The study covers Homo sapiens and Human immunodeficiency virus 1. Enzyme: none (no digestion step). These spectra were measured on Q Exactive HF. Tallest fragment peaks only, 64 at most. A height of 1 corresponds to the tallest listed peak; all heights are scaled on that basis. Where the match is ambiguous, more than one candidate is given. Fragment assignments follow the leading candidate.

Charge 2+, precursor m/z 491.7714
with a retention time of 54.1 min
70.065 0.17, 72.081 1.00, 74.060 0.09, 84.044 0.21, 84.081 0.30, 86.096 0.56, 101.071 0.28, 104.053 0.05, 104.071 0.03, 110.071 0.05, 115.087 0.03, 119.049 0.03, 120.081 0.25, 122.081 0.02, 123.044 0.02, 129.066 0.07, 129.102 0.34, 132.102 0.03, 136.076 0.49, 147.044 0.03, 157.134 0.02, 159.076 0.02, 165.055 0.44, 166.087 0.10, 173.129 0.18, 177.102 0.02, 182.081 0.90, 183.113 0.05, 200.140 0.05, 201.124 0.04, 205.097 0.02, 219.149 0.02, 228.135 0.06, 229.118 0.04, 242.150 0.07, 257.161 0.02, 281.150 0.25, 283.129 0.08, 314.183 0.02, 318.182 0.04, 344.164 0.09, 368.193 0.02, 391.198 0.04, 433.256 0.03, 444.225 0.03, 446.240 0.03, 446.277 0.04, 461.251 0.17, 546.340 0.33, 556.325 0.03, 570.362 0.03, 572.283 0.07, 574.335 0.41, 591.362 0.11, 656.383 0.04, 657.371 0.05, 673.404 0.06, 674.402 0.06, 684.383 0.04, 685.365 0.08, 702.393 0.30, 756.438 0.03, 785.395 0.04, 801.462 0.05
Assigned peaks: y1 = 182.08 | y2 = 281.15 | b2 = 129.07 | b3 = 257.16 | b4 = 314.18 | b5 = 461.25 | b6 = 574.34 | b7 = 702.39 | b8 = 801.46 | y3-H2O = 391.20 | b5-NH3 = 444.23 | b6-H2O = 556.33 | b7-H2O = 684.38 | b7-NH3 = 685.37 | a2 = 101.07 | a5 = 433.26 | a6 = 546.34 | a7 = 674.40 | int. GF-CO = 177.10 | int. AK = 200.14 | int. GF = 205.10 | int. QV = 228.14 | int. IQ = 242.15 | int. GFI = 318.18 | int. GFIQ = 446.24 | int. KGFI = 446.28 | Imm-V = 72.08 | Imm-Q-NH3 = 84.04 | Imm-K-NH3 = 84.08 | Imm-L/I = 86.10 | Imm-F = 120.08 | Imm-Y = 136.08
Match: GAKGFIQVY (confidence 99%)
Mods: none; Chemical formula: C47H71N11O12; Explained intensity: 72%; Backbone bonds with an ion: 7 of 8; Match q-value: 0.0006; Taxon: Homo sapiens; Precursor neutral mass: 981.528 Da